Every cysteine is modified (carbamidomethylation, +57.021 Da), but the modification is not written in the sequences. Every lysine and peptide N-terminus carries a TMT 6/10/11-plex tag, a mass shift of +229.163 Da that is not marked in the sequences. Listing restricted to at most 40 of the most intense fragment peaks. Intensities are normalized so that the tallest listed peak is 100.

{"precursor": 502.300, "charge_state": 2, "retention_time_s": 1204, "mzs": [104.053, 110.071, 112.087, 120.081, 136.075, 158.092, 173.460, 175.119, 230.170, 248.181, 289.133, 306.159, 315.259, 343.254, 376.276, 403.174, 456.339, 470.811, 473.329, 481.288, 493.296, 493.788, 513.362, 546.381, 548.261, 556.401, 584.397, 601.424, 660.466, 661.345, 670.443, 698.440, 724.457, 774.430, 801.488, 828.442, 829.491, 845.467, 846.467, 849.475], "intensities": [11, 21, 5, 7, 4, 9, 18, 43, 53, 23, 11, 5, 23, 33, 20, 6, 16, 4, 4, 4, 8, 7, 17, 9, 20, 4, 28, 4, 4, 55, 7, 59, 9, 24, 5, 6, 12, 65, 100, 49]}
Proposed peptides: {"IIGANMR": "99%"}
Formula: C40[13C]4H79N12[15N]O11S; Intensity explained: 52%; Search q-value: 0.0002; Neutral mass: 1002.585 Da
Fragment annotation: 104.053 Imm-M, 112.087 Imm-R-NH3, 158.092 y1-NH3, 175.119 y1, 230.170 tag ion, 289.133 y2-NH3, 306.159 y2, 315.259 a1, 343.254 b1, 403.174 y3-NH3, 456.339 b2, 493.296 prec-H2O²⁺, 493.788 prec-NH3²⁺, 513.362 b3, 548.261 y5, 556.401 a4, 584.397 b4, 661.345 y6, 670.443 a5, 698.440 b5

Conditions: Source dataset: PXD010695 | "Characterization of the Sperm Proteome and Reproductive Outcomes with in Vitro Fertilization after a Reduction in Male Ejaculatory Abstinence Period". In terms of species, the sample is from Homo sapiens. Recorded for this sample: material: sperm from semen; clinical group: normal. The digesting enzyme was trypsin. Peptides were fragmented with HCD and the spectra were recorded on Orbitrap Fusion.